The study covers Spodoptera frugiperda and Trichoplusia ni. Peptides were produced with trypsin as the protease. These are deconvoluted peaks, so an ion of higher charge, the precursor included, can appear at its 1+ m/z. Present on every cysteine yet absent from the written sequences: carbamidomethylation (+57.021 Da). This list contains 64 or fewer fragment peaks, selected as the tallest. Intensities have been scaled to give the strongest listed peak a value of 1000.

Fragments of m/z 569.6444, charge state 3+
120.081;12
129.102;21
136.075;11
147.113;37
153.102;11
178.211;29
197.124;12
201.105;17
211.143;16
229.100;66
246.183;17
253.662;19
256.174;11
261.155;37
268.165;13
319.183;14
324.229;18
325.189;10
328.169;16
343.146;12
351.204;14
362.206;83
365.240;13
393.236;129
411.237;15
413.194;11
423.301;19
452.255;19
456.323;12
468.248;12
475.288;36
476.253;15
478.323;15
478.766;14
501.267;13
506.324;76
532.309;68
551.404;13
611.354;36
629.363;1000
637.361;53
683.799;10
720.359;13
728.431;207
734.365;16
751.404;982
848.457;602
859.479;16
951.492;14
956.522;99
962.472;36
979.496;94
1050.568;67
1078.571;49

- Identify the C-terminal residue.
  K = lysine.

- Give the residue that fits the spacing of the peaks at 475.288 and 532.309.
  Here the gap is 57.021, a match for glycine (G) with its residue mass of 57.021.

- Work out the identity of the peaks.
  b2-NH3^2: 120.081
y1-H2O: 129.102
y1: 147.113
b3^2: 197.124
int. PM-CO: 201.105
int. PM: 229.100
b4^2: 253.662
b2: 256.174
y3: 261.155
int. PGL: 268.165
b5^2: 319.183
int. PMV: 328.169
int. MNP: 343.146
y4: 362.206
a3: 365.240
b3: 393.236
y5: 475.288
a4: 478.323
y10^2: 478.766
b4: 506.324
y6: 532.309
y7-H2O: 611.354
y7: 629.363
b5: 637.361
y8: 728.431
b6: 751.404
b7: 848.457
y9: 859.479
y10: 956.522
b8-NH3: 962.472
b8: 979.496
a9: 1050.568
b9: 1078.571

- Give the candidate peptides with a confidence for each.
  - RVHLMNPMVPGLTGGK (near certain)